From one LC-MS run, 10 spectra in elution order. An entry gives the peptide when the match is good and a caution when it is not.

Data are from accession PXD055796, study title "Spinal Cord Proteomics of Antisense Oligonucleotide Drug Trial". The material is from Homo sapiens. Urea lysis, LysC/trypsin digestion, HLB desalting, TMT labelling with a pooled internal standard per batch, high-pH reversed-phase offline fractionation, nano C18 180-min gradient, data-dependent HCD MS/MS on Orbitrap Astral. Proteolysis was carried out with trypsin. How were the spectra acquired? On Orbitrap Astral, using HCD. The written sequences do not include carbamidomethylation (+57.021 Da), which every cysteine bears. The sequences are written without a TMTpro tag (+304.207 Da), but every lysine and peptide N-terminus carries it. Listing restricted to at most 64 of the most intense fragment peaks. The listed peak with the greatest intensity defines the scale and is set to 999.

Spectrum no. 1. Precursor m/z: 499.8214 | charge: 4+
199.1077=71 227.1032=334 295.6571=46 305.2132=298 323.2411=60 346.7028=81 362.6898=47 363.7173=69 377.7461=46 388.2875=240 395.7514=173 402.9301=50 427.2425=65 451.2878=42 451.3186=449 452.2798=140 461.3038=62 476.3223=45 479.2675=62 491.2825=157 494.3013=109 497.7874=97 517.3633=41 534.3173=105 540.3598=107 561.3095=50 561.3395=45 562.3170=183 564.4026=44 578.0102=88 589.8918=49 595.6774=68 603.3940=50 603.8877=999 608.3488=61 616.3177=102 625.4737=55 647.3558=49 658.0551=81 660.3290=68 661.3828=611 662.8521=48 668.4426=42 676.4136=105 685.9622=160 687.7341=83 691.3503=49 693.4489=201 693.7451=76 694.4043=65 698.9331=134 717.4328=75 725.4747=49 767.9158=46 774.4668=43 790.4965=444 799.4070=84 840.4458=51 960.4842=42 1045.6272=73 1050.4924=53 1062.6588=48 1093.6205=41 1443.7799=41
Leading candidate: EGAVLKPELK 99%
Protein match: Proteasome adapter and scaffold protein ECM29 (ECPAS, Q5VYK3)
Peak assignments: 603.8877 is b6++, 661.3828 is b4+, 451.3186 is y1+, 790.4965 is y4+, 227.1032 is PE internal, 305.2132 is intact tag, 693.4489 is y3+, 562.3170 is b3+, 395.7514 is y4++, 491.2825 is b2+, 534.3173 is a3+, 676.4136 is y3-NH3+, 199.1077 is PE-CO internal, 603.3940 is y5-NH3++, 564.4026 is y2+, 774.4668 is b5+, 668.4426 is y6++

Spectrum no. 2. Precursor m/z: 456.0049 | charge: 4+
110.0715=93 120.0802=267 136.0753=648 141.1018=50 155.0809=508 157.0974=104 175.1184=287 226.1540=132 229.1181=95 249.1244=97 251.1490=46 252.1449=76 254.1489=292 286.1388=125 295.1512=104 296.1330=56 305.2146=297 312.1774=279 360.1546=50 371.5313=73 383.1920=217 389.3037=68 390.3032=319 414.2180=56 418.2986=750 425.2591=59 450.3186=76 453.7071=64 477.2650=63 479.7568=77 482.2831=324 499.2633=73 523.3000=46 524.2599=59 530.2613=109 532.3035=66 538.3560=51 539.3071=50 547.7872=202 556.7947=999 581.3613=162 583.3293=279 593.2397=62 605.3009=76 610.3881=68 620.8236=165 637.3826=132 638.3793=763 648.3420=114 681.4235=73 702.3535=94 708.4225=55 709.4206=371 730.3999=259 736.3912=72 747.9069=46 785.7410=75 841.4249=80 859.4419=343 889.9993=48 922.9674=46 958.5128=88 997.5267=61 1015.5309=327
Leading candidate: IYGAPGVEFTGLHR 99%
Protein match: Lethal(2) giant larvae protein homolog 1 (LLGL1, Q15334)
Peak assignments: 556.7947 is y10++, 638.3793 is b3+, 418.2986 is b1+, 136.0753 is imm. Y, 155.0809 is PG internal, 709.4206 is b4+, 859.4419 is y7+, 1015.5309 is y9+, 482.2831 is y4+, 390.3032 is a1+, 305.2146 is intact tag, 254.1489 is PGV internal, 175.1184 is y1+, 312.1774 is y2+, 583.3293 is y5+, 120.0802 is imm. F, 730.3999 is y6+, 383.1920 is PGVE internal, 547.7872 is y10-H2O++, 620.8236 is y12++, 581.3613 is b2+, 286.1388 is GVE internal, 530.2613 is PGVEF internal, 295.1512 is y2-NH3+, 157.0974 is GV internal, 249.1244 is FT internal, 229.1181 is VE internal, 702.3535 is y13++, 110.0715 is imm. H, 958.5128 is y8+, 841.4249 is y7-H2O+, 479.7568 is y8++, 499.2633 is y9-H2O++, 371.5313 is y10+++, 681.4235 is a4+, 610.3881 is a3+, 997.5267 is y9-H2O+, 425.2591 is y3+, 414.2180 is y12+++, 251.1490 is LH internal

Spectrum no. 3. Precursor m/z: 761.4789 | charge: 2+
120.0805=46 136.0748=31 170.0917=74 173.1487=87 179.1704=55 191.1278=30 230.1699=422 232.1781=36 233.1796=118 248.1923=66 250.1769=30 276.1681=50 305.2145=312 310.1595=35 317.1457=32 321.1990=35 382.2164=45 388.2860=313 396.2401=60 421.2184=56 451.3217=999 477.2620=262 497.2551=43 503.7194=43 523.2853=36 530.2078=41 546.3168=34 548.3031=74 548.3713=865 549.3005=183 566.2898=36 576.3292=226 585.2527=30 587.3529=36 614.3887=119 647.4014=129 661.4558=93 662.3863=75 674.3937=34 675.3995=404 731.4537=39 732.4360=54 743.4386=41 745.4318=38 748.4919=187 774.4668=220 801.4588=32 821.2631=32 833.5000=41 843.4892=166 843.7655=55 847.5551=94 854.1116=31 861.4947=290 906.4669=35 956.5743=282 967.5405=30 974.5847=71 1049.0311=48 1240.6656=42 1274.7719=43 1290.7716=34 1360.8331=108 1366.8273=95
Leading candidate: GDVVVSLPK 99%
Protein match: Neuroblast differentiation-associated protein AHNAK (AHNAK, Q09666)
Peak assignments: 451.3217 is y1+, 548.3713 is y2+, 675.3995 is b4+, 305.2145 is intact tag, 861.4947 is b6+, 956.5743 is b7-H2O+, 477.2620 is b2+, 576.3292 is b3+, 774.4668 is b5+, 748.4919 is y4+, 843.4892 is b6-H2O+, 647.4014 is a4+, 847.5551 is y5+, 661.4558 is y3+, 974.5847 is b7+, 833.5000 is a6+, 731.4537 is y4-NH3+

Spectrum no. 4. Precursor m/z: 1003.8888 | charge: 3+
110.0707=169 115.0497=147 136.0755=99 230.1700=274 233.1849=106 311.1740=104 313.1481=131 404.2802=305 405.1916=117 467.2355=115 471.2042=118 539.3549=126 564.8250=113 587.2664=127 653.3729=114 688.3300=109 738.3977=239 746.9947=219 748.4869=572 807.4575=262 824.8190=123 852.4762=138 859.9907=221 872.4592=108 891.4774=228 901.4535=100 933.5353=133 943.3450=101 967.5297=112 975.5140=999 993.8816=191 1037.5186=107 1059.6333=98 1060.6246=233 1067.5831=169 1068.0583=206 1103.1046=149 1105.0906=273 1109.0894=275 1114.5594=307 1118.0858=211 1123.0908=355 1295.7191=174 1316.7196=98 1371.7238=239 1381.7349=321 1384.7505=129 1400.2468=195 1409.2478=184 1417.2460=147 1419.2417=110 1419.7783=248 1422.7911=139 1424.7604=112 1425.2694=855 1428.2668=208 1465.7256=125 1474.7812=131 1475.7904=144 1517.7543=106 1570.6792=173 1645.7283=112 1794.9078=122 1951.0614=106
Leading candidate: VVSSEGGRPSVDLSFQPSQPLSK 90%
Protein match: Tuberin (TSC2, P49815)
Peak assignments: 975.5140 is b16++, 748.4869 is y4+, 404.2802 is b1+, 1060.6246 is y7+, 1475.7904 is b12+ isotope, 1422.7911 is y10+, 313.1481 is QPS internal, 1474.7812 is b12+, 967.5297 is y15++

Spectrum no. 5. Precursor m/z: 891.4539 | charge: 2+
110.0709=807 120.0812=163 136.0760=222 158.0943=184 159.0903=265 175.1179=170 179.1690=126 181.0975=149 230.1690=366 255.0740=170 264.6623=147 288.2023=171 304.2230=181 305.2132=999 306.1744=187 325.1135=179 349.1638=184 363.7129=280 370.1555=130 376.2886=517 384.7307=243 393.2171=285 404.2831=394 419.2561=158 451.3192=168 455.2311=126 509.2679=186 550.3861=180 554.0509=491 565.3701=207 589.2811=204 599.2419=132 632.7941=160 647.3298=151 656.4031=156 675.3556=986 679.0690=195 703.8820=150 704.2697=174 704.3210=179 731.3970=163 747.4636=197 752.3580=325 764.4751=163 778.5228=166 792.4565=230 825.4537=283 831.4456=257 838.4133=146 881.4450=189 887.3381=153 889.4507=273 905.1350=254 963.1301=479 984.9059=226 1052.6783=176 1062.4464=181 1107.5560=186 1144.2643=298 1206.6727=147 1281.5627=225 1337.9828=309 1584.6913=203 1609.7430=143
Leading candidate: VPTMCVDWSNIR 99%
Protein match: RAF proto-oncogene serine/threonine-protein kinase (RAF1, P04049)
Peak assignments: 305.2132 is intact tag, 675.3556 is y5+, 376.2886 is a1+, 404.2831 is b1+, 889.4507 is y7+, 159.0903 is imm. W, 1281.5627 is y10+, 1107.5560 is b7+, 158.0943 is y1-NH3+, 704.2697 is PTMCVD internal, 288.2023 is y2+, 175.1179 is y1+

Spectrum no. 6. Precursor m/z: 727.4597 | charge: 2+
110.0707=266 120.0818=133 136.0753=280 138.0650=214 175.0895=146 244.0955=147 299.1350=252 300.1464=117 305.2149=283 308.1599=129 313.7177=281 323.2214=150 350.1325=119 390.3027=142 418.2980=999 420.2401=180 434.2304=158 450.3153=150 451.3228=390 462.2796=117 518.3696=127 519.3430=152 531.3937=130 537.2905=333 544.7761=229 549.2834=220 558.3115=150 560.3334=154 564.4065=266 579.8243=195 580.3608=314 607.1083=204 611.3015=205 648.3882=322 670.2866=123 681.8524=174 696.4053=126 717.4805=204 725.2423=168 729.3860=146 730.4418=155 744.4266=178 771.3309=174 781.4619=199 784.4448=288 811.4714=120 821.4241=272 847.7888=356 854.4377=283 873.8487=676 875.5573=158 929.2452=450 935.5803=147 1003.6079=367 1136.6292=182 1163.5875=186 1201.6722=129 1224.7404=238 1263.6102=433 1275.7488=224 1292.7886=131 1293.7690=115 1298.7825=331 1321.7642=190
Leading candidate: LTELLEK 95%
Protein match: DnaJ homolog subfamily C member 13 (DNAJC13, O75165)
Peak assignments: 418.2980 is b1+, 451.3228 is y1+, 1003.6079 is b6+, 648.3882 is b3+, 580.3608 is y2+, 305.2149 is intact tag, 519.3430 is b2+, 935.5803 is y5+, 390.3027 is a1+

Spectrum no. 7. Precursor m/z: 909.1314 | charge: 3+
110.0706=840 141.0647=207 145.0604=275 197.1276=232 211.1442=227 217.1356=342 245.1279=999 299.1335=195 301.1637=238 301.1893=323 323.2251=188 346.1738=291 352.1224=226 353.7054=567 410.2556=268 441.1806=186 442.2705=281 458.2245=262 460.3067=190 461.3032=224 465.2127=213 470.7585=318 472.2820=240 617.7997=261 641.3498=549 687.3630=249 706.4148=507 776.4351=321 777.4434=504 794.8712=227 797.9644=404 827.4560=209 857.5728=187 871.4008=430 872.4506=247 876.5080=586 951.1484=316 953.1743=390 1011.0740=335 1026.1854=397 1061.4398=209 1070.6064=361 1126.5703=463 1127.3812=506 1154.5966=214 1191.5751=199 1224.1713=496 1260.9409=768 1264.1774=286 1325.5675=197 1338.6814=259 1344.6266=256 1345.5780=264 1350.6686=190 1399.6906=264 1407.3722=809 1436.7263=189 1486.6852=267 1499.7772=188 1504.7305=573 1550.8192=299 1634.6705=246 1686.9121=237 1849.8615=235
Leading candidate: GVSASAVPFTPSSPLLSCSQEGSR 60%
Peak assignments: 245.1279 is y2-NH3+, 876.5080 is b7+, 1504.7305 is y14+, 706.4148 is b5+, 777.4434 is b6+, 346.1738 is PFT internal, 1486.6852 is y14-H2O+, 301.1637 is y3-H2O+, 1849.8615 is y17+, 794.8712 is y15-NH3++, 461.3032 is b2+

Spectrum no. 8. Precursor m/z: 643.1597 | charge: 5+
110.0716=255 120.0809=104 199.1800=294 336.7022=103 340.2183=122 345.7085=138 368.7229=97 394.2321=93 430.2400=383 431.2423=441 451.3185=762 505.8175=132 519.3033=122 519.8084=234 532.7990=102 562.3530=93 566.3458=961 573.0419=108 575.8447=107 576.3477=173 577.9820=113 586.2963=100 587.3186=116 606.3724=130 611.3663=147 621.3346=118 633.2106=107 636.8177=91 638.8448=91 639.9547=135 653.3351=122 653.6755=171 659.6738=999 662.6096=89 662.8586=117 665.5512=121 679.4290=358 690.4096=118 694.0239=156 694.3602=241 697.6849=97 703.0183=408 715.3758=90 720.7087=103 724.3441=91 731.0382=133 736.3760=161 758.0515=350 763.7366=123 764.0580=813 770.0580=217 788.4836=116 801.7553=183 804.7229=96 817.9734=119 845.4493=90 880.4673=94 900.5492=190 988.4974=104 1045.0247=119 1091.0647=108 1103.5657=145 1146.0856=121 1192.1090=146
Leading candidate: QGVTPLHLASQEGHTDMVTLLLDK 99%
Protein match: Ankyrin-2 (ANK2, Q01484)
Peak assignments: 566.3458 is y2+, 451.3185 is y1+, 703.0183 is b17+++, 679.4290 is y3+, 110.0716 is imm. H, 900.5492 is b6+, 611.3663 is b9++, 1103.5657 is b18++, 519.3033 is b7++, 340.2183 is y3++, 1045.0247 is b17-H2O++, 690.4096 is b4+, 587.3186 is b14+++, 575.8447 is b8++, 988.4974 is b16++, 880.4673 is b14++

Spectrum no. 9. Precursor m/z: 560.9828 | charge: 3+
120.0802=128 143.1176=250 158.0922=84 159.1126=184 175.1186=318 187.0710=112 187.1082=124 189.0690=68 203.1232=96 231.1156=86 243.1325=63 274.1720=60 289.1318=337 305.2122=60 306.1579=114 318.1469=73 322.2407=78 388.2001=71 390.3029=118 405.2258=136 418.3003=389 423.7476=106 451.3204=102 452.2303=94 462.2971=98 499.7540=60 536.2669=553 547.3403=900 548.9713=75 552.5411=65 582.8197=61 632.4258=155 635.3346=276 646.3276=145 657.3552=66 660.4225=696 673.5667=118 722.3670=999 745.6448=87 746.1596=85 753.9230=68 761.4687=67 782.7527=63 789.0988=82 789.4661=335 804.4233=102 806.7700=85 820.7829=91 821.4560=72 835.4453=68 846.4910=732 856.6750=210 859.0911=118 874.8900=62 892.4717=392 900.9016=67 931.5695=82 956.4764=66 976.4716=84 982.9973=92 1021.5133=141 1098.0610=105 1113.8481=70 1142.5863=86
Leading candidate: IELEGISVMVMR 99%
Protein match: Gigaxonin (GAN, Q9H2C0)
Peak assignments: 722.3670 is y6+, 547.3403 is b2+, 846.4910 is b5+, 660.4225 is b3+, 536.2669 is y4+, 892.4717 is y8+, 418.3003 is b1+, 289.1318 is y2-NH3+, 789.4661 is b4+, 175.1186 is y1+, 635.3346 is y5+, 159.1126 is SV-CO internal, 632.4258 is a3+, 1021.5133 is y9+, 405.2258 is y3+, 187.1082 is SV internal, 390.3029 is a1+, 306.1579 is y2+, 187.0710 is EG internal, 231.1156 is VM internal, 158.0922 is y1-NH3+, 318.1469 is SVM internal, 388.2001 is y3-NH3+, 835.4453 is y7+, 761.4687 is a4+, 243.1325 is EL internal, 305.2122 is intact tag

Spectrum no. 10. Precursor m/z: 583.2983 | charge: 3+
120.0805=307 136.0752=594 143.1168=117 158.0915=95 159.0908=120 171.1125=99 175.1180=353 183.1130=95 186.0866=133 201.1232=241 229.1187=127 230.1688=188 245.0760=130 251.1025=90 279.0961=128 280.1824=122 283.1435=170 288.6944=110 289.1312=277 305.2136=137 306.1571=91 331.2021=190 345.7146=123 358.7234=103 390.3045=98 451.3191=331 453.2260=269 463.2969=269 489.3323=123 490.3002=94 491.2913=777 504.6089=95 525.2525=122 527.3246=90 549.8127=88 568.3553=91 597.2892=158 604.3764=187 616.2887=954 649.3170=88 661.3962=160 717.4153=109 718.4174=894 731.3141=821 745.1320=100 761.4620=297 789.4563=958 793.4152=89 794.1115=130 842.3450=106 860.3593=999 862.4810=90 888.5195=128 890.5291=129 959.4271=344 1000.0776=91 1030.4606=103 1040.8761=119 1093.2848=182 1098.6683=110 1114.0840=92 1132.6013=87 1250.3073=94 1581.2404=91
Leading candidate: WLGGAVEDYFMR 99%
Protein match: Pre-rRNA-processing protein TSR2 homolog (TSR2, Q969E8)
Peak assignments: 860.3593 is y6+, 789.4563 is b5+, 616.2887 is y4+, 718.4174 is b4+, 731.3141 is y5+, 491.2913 is b1+, 136.0752 is imm. Y, 175.1180 is y1+, 959.4271 is y7+, 120.0805 is imm. F, 761.4620 is a5+, 289.1312 is y2-NH3+, 463.2969 is a1+, 453.2260 is y3+, 201.1232 is VE-CO internal, 604.3764 is b2+, 661.3962 is b3+, 305.2136 is intact tag, 186.0866 is GGA internal, 245.0760 is ED internal, 888.5195 is b6+, 279.0961 is DY internal, 229.1187 is VE internal, 159.0908 is imm. W, 143.1168 is LG-CO internal, 842.3450 is y6-H2O+, 1030.4606 is y8+, 171.1125 is LG internal, 158.0915 is y1-NH3+, 306.1571 is y2+, 251.1025 is DY-CO internal